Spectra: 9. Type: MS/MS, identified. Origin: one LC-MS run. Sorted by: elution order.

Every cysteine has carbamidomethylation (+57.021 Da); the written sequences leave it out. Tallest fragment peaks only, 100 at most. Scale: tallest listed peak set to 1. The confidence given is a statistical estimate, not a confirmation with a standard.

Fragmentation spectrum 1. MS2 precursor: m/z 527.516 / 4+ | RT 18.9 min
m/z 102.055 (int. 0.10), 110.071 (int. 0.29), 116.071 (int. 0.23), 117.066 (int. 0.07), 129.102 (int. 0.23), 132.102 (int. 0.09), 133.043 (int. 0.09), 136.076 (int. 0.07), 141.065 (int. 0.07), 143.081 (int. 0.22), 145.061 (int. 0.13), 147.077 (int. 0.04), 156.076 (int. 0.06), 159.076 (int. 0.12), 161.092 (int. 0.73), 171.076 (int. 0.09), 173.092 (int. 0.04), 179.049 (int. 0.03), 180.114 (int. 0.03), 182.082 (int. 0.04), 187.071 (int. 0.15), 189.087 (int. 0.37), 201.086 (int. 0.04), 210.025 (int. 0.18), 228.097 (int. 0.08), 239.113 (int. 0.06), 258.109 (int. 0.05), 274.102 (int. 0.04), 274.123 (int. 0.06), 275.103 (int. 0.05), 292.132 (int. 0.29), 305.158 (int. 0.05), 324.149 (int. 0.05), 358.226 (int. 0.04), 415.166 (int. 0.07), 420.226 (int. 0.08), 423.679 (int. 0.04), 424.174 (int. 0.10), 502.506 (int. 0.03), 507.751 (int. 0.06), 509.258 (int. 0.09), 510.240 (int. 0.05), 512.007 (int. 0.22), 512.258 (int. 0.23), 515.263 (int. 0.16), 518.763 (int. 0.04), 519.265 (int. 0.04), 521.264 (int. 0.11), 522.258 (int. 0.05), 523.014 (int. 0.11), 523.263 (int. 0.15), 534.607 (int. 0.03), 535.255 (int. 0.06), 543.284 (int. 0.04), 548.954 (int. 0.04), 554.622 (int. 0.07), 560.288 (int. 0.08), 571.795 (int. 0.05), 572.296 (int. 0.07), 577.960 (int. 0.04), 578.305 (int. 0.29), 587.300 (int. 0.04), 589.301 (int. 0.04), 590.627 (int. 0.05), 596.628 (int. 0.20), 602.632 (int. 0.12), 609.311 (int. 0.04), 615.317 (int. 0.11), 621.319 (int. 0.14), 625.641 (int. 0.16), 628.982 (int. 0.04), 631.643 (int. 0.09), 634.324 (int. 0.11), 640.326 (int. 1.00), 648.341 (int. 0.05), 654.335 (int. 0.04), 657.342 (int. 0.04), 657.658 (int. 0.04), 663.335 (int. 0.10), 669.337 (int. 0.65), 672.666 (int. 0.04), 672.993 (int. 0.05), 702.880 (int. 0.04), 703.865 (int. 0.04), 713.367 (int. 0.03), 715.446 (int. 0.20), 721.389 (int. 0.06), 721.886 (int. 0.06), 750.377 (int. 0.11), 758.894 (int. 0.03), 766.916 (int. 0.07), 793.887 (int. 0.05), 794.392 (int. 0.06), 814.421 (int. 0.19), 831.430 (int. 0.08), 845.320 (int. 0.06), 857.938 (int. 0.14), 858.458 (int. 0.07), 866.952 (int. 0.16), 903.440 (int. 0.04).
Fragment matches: 640.326 y16 3+, 161.092 a2, 669.337 y17 3+, 189.087 b2, 578.305 y14 3+, 292.132 y2, 866.952 y14 2+, 523.263 prec-NH3 4+, 187.071 int GE, 857.938 y14-H2O 2+, 621.319 y15 3+, 145.061 int SG, 159.076 int GE-CO, 523.014 prec-H2O 4+, 102.055 imm E, 133.043 imm C(cam), 171.076 b2-H2O, 132.102 y1, 420.226 y3, 831.430 y13 2+, 228.097 b3-H2O, 554.622 y13 3+, 766.916 y12 2+, 117.066 int SG-CO, 274.123 y2-H2O, 535.255 y4, 258.109 int EQ, 648.341 y5, 201.086 int EA, 274.102 int SGE, 702.880 y11 2+, 173.092 int EA-CO
Peptide matches: {"TSGEAEQQRKSKEIDKCL": 0.99}

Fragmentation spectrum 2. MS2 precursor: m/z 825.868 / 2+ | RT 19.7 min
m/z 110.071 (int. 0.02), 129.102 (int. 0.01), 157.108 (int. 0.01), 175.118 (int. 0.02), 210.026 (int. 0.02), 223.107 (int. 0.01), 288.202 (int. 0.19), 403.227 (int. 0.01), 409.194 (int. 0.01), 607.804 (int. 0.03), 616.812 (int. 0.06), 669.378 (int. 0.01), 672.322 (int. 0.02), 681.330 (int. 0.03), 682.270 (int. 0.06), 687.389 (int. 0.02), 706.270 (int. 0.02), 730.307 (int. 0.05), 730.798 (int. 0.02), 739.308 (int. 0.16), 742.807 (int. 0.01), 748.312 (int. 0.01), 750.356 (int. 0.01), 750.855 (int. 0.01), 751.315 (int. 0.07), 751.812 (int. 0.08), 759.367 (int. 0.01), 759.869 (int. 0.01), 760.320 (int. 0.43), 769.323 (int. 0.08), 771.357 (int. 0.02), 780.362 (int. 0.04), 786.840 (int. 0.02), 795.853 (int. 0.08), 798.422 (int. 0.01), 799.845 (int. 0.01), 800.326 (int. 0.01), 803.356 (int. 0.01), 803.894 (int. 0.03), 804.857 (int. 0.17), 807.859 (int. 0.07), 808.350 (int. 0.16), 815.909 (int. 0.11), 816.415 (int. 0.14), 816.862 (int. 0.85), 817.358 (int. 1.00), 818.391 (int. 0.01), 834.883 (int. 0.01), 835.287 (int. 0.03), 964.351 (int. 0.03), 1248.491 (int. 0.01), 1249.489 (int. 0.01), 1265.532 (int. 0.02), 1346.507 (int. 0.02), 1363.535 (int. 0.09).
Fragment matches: 817.358 prec-NH3 2+, 816.862 prec-H2O 2+, 760.320 b11 2+, 288.202 y2, 1363.535 b10, 751.812 b11-NH3 2+, 751.315 b11-H2O 2+, 682.270 b10 2+, 616.812 y9 2+, 681.330 y10 2+, 964.351 b7, 607.804 y9-H2O 2+, 687.389 y5, 706.270 b5, 672.322 y10-H2O 2+, 1346.507 b10-NH3, 798.422 y6-H2O, 403.227 y3, 669.378 y5-H2O, 1249.489 b9 M+1, 1248.491 b9
Peptide matches: {"CEEMREERQDRL": 0.99}

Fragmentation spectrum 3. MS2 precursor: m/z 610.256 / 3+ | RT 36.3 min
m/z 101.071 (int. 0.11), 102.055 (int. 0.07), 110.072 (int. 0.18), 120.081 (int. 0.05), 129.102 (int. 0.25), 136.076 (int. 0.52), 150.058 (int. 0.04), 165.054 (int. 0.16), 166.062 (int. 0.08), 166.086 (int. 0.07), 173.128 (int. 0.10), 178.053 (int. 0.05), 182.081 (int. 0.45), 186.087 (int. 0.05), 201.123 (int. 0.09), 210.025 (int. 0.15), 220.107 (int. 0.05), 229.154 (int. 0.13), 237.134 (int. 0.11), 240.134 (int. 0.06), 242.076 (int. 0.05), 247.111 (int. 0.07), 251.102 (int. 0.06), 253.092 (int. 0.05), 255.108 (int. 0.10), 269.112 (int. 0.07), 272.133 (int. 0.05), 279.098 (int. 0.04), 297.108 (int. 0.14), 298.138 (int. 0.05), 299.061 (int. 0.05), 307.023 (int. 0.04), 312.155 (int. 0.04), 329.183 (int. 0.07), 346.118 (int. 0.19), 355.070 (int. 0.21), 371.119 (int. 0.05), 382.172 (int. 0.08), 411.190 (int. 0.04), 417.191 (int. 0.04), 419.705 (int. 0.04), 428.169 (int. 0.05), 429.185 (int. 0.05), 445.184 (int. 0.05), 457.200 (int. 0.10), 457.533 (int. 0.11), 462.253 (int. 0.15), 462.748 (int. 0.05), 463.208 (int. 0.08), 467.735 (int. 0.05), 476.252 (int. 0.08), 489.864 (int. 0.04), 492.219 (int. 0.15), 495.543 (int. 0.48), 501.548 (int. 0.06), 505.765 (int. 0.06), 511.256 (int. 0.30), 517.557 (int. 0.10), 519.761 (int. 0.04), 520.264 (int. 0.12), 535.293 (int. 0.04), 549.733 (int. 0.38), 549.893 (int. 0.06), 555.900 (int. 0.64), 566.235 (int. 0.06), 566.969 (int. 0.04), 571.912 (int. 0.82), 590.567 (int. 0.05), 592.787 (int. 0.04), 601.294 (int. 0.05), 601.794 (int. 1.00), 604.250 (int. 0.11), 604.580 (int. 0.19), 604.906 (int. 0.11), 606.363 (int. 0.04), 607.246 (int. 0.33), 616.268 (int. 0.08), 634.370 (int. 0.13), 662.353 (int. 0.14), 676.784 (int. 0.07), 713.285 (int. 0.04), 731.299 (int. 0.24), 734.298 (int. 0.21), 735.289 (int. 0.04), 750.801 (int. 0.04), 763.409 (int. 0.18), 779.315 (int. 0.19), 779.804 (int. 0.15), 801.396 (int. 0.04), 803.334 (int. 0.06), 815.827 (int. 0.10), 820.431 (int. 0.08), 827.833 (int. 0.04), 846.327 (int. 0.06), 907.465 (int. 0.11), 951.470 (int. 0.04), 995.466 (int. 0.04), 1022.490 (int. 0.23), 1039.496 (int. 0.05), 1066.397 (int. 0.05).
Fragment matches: 571.912 y13 3+, 136.076 imm Y, 182.081 y1, 549.733 b9 2+, 607.246 b5, 731.299 y5, 734.298 b12-NH3 2+, 604.580 prec-NH3 3+, 779.315 y12 2+, 492.219 b4, 604.250 prec-H2O 3+, 255.108 b2-NH3, 815.827 b13-NH3 2+, 382.172 b6 2+, 616.268 y4, 676.784 b11-NH3 2+, 846.327 y6, 803.334 b7-NH3, 272.133 b2, 1066.397 y8, 713.285 y5-H2O, 750.801 y11 2+
Peptide matches: {"DRGYDRGYDDRDYY": 0.98}

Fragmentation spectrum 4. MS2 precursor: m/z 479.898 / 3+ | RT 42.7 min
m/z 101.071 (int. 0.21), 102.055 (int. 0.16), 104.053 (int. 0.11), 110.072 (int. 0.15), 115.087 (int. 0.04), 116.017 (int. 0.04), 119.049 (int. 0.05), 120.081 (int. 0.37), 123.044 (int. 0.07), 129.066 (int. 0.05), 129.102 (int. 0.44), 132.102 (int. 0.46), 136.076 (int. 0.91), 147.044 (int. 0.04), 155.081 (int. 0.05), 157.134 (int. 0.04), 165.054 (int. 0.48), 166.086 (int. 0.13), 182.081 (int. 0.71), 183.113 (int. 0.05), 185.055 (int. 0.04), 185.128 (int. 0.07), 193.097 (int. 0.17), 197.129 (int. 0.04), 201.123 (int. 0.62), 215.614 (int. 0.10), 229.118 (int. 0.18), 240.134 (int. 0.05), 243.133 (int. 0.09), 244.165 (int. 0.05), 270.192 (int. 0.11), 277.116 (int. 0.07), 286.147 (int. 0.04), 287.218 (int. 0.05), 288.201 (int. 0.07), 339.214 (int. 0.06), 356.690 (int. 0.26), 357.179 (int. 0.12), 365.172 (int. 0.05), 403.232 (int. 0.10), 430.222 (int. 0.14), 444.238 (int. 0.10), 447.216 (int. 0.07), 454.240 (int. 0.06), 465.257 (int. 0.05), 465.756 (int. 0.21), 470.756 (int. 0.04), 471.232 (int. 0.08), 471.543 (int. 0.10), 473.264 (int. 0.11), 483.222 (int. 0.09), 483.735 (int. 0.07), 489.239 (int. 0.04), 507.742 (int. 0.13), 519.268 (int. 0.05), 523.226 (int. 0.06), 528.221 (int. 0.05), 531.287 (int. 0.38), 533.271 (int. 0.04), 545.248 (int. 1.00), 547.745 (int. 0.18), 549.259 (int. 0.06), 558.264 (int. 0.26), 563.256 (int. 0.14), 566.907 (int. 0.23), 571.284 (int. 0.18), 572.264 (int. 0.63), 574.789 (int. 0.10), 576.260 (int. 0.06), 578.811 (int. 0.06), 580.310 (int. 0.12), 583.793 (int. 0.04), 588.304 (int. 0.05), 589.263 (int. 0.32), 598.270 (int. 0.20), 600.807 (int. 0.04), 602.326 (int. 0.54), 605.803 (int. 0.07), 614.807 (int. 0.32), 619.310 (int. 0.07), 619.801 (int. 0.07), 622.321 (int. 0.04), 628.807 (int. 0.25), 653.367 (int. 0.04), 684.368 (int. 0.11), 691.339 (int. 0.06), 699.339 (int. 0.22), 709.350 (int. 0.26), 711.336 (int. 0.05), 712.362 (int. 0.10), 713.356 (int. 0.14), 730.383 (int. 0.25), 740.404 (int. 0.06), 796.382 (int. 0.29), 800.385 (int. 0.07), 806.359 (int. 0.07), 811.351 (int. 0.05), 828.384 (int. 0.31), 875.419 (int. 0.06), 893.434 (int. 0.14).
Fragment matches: 545.248 b4, 136.076 imm Y, 182.081 y1, 572.264 b9 2+, 796.382 y6, 709.350 y5, 628.807 b10 2+, 102.055 imm E, 430.222 b3, 893.434 y7, 563.256 b9-H2O 2+, 507.742 b8 2+, 580.310 y4, 270.192 b2, 712.362 int PSEREL, 215.614 b3 2+, 447.216 y7 2+, 619.801 b10-H2O 2+, 691.339 y5-H2O, 875.419 y7-H2O, 365.172 b6 2+, 528.221 b4-NH3
Peptide matches: {"RLCDPSERELY": 0.99}

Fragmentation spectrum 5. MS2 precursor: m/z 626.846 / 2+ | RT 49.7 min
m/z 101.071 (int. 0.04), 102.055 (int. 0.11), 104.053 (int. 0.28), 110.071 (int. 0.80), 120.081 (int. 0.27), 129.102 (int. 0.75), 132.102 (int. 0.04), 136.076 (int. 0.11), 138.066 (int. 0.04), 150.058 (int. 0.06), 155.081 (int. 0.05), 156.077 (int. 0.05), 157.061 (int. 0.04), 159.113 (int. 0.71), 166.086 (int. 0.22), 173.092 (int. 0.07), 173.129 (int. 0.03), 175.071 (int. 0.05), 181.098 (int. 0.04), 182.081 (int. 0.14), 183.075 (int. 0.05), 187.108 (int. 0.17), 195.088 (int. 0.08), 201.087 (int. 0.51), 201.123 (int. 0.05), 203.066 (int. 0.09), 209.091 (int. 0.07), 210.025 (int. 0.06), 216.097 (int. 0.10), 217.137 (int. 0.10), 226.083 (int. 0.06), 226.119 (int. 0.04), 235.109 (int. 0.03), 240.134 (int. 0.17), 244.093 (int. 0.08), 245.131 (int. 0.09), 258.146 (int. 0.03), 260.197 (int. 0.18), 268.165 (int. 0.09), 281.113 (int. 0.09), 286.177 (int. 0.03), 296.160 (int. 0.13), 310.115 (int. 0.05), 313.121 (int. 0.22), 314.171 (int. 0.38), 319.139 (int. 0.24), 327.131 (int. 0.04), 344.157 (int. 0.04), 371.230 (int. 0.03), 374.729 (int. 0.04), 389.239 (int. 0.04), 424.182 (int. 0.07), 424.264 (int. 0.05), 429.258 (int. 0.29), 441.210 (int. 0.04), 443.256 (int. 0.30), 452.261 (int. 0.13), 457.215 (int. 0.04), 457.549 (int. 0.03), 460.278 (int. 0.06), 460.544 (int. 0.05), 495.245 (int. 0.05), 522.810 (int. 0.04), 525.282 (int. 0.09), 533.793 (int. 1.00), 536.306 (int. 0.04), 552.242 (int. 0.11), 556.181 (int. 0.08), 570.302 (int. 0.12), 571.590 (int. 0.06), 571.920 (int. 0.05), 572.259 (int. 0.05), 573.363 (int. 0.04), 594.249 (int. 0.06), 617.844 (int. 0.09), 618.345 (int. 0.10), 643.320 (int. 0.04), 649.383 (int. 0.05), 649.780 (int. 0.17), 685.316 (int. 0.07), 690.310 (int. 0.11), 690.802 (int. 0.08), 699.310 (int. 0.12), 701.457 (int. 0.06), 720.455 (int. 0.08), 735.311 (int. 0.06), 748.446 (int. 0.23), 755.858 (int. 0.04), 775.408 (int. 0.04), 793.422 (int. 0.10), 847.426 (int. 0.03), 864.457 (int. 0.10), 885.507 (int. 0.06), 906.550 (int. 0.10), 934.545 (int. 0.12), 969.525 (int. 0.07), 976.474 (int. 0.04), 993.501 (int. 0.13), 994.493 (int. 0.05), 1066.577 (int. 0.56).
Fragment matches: 443.256 y4-NH3, 260.197 y2, 993.501 b9, 552.242 b5, 102.055 imm E, 864.457 b8, 793.422 b7, 618.345 prec-H2O 2+ M+1, 617.844 prec-H2O 2+, 209.091 b2, 424.182 b4, 460.278 y4, 701.457 y6, 522.810 y9 2+, 775.408 b7-H2O, 389.239 y3, 132.102 y1, 573.363 y5, 181.098 a2, 101.071 imm Q, 976.474 b9-NH3, 371.230 y3-H2O, 847.426 b8-NH3
Peptide matches: {"[Gln->pyro-Glu]-QPSQQKLAEKL": 0.90}

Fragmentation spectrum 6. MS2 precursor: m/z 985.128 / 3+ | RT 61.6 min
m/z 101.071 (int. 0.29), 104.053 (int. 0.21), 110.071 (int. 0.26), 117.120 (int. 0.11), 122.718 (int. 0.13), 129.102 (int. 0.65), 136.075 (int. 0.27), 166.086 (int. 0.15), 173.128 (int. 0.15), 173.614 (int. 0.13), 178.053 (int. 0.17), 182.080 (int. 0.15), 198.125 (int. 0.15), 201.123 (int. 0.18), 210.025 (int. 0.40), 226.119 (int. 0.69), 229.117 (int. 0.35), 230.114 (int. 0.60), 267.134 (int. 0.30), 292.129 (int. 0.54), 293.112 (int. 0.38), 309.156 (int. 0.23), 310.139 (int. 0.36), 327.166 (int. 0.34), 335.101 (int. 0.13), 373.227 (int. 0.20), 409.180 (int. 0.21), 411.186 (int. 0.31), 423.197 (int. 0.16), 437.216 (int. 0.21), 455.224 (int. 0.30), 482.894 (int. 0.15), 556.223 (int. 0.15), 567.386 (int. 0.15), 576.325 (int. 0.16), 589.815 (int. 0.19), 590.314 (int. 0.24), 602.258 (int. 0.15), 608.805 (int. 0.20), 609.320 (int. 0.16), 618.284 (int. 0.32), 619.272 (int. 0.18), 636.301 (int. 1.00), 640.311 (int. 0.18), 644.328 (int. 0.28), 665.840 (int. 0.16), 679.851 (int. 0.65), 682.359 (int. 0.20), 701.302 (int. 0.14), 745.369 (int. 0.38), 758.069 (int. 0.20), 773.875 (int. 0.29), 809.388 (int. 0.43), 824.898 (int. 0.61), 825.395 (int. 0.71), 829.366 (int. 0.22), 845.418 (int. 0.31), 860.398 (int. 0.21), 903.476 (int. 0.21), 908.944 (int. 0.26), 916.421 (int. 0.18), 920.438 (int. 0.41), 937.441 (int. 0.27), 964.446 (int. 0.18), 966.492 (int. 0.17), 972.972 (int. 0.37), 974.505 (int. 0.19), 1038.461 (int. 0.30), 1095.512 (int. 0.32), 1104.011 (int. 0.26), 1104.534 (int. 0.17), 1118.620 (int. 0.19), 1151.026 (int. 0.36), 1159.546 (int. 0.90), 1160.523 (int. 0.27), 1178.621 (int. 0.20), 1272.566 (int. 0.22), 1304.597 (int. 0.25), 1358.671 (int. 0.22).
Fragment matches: 636.301 y5, 1159.546 b23 2+, 226.119 b2-NH3, 679.851 b13 2+, 230.114 int QT, 292.129 y2-H2O, 809.388 b16 2+, 293.112 y2-NH3, 745.369 b14 2+, 972.972 b20 2+, 1151.026 b23-NH3 2+, 310.139 y2, 327.166 int PQT, 618.284 y5-H2O, 1095.512 b22 2+, 411.186 y3, 455.224 int QPQT, 773.875 b15 2+, 101.071 imm Q, 644.328 b12 2+, 136.075 imm Y, 937.441 b19 2+, 110.071 imm H, 908.944 b18 2+, 309.156 int PQT-H2O, 1358.671 b13, 104.053 imm M, 860.398 y7-H2O, 903.476 b8, 608.805 b11 2+, 974.505 b9, 619.272 y5-NH3, 964.446 b20-NH3 2+, 576.325 b5, 182.080 y1
Peptide matches: {"KNPHVQQAAQNAAMGAAQGAMNQPQTQY": 0.99}

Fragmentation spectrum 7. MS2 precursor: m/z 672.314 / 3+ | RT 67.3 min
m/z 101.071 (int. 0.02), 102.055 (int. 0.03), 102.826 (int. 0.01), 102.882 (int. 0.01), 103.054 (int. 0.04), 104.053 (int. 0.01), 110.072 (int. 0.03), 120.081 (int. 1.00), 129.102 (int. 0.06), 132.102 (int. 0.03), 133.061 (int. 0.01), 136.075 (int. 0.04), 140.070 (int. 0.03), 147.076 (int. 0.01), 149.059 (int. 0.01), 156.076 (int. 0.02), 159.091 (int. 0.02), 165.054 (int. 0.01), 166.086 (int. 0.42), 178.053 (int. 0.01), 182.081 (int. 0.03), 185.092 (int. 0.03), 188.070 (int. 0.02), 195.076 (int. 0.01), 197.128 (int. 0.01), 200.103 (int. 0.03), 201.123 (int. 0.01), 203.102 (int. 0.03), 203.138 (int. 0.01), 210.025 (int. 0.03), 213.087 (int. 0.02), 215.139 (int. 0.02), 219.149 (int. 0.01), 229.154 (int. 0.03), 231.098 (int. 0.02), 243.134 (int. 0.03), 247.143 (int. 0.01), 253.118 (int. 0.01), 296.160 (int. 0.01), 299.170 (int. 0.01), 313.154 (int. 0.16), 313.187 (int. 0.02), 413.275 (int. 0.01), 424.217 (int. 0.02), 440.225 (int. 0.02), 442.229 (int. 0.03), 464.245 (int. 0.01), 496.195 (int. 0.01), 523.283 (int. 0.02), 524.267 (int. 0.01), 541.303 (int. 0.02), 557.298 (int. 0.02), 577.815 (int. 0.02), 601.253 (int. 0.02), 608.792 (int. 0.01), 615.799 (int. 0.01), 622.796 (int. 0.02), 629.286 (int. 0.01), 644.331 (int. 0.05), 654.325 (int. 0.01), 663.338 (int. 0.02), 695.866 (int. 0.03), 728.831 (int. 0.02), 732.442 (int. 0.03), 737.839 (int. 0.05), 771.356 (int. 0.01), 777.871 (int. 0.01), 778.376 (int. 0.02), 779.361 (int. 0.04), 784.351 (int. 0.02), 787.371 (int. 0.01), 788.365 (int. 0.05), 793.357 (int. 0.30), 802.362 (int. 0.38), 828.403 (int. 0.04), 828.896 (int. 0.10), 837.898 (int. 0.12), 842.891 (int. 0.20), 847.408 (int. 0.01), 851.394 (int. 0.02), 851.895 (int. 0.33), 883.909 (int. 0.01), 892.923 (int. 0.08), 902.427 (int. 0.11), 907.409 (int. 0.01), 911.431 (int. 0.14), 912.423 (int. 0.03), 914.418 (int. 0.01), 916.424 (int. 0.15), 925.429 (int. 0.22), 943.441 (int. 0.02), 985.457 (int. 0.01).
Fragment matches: 120.081 imm F, 166.086 y1, 802.362 b14 2+, 851.895 b15 2+, 793.357 b14-H2O 2+, 925.429 b16 2+, 842.891 b15-H2O 2+, 313.154 y2, 916.424 b16-H2O 2+, 892.923 y15 2+, 737.839 b13 2+, 828.403 y14 2+, 102.055 a1, 185.092 int PS, 203.102 a2, 728.831 b13-H2O 2+, 231.098 b2, 213.087 b2-H2O, 778.376 y13 2+ M+1, 943.441 y16 2+, 219.149 int VF-CO, 608.792 b11 2+, 771.356 b7-H2O, 777.871 y13 2+, 247.143 int VF
Peptide matches: {"ETETARTPSSREEEVFF": 0.99}

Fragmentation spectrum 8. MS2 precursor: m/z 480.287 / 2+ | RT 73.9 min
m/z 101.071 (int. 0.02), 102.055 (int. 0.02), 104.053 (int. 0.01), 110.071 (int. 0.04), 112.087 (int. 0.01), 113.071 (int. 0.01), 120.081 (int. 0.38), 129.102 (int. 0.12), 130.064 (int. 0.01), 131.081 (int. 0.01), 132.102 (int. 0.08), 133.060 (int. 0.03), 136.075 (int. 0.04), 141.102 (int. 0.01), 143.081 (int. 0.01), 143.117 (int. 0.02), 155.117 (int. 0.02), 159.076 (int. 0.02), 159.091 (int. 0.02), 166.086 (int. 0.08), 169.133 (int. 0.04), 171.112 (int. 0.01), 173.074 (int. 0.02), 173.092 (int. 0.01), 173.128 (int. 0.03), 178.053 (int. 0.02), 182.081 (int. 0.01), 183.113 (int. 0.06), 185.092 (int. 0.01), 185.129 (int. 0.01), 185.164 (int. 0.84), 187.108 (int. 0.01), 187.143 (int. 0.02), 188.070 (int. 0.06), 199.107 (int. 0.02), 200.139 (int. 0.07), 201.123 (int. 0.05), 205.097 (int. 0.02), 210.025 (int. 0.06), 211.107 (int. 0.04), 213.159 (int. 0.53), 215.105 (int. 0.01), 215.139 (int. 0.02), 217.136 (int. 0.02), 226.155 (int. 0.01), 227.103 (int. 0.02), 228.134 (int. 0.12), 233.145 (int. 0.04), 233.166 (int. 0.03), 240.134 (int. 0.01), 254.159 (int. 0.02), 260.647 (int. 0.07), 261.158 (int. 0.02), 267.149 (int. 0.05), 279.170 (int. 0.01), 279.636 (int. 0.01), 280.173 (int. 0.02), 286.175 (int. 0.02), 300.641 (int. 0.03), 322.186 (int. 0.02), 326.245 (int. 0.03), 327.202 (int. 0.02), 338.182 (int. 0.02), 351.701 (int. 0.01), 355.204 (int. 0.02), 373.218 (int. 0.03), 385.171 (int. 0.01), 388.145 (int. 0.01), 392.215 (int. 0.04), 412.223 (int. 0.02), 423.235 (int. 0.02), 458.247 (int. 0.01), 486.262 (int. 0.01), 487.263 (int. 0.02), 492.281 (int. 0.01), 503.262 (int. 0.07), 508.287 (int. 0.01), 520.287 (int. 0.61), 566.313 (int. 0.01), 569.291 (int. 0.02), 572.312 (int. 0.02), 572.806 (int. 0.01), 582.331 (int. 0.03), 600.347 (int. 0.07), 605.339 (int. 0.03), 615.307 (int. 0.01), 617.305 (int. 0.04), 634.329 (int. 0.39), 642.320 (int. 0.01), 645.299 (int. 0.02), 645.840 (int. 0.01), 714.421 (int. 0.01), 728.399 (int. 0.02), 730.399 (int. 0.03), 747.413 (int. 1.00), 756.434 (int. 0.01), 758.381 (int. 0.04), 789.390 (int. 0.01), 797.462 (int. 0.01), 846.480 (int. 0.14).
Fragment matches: 747.413 y6, 185.164 a2, 520.287 y4, 213.159 b2, 634.329 y5, 120.081 imm F, 846.480 y7, 228.134 int LN, 166.086 y1, 260.647 y4 2+, 503.262 y4-NH3, 200.139 int LN-CO, 617.305 y5-NH3, 326.245 b3, 322.186 y2, 423.235 y3, 327.202 int VLN, 199.107 int PT, 171.112 int PT-CO, 112.087 imm R-NH3
Peptide matches: {"IVLNPTRF": 0.99}

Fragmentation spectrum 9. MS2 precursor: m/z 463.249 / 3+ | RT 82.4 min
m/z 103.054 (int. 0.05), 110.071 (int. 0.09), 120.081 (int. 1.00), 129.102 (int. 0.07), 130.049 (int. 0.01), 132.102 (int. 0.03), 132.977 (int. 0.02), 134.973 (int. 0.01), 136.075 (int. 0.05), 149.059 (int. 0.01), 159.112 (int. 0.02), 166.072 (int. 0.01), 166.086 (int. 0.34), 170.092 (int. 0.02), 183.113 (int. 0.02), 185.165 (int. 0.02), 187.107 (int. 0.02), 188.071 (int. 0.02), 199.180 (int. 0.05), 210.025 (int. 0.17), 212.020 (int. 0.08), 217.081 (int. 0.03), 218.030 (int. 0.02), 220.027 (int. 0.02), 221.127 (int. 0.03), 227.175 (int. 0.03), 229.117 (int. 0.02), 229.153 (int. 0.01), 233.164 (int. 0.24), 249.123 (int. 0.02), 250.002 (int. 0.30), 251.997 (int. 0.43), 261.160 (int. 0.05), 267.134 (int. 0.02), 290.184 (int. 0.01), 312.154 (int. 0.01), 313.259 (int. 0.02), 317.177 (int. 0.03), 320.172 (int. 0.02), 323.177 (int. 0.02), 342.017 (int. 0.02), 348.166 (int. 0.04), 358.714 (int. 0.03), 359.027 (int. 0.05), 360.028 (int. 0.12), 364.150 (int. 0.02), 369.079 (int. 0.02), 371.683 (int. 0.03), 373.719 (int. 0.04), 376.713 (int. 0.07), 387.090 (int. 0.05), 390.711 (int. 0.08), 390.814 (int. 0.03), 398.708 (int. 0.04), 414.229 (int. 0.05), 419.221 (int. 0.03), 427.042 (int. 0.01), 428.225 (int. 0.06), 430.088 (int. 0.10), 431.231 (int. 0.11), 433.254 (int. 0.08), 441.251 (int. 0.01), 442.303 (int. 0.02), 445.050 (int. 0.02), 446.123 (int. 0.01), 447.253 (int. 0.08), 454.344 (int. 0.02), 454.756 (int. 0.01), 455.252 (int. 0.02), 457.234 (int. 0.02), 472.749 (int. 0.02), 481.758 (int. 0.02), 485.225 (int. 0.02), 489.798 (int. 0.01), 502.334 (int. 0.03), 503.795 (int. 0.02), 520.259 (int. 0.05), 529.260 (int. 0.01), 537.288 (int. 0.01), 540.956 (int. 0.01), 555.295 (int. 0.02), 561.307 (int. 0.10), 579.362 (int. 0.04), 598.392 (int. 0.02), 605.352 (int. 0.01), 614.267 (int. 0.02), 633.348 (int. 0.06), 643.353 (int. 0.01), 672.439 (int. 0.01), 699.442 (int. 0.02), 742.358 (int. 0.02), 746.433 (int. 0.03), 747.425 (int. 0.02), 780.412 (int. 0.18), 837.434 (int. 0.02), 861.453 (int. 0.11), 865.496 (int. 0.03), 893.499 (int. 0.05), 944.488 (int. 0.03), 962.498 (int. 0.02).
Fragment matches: 120.081 imm F, 166.086 y1, 233.164 a2, 780.412 b6, 561.307 b9 2+, 110.071 imm H, 447.253 b7 2+, 390.711 b6 2+, 633.348 int PREHI, 199.180 int II-CO, 520.259 int PREH, 261.160 b2, 414.229 y10 3+, 893.499 b7, 227.175 int II, 746.433 int PREHII, 217.081 int DT, 267.134 y2, 555.295 y9-H2O 2+, 364.150 y3-H2O, 229.117 int ID, 503.795 b8 2+, 249.123 y2-H2O, 643.353 b5
Peptide matches: {"FLPREHIIDTF": 0.99}

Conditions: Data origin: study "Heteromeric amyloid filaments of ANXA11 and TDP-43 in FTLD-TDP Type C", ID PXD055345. Taxon: Homo sapiens. Experimental condition: material: prefrontal cortex, sarkosyl-insoluble filament extract; clinical group: FTLD-TDP type C; extract: sarkosyl-insoluble, chymotrypsin digest; fraction: 1. The digesting enzyme was chymotrypsin. Acquired on Q Exactive Plus with HCD.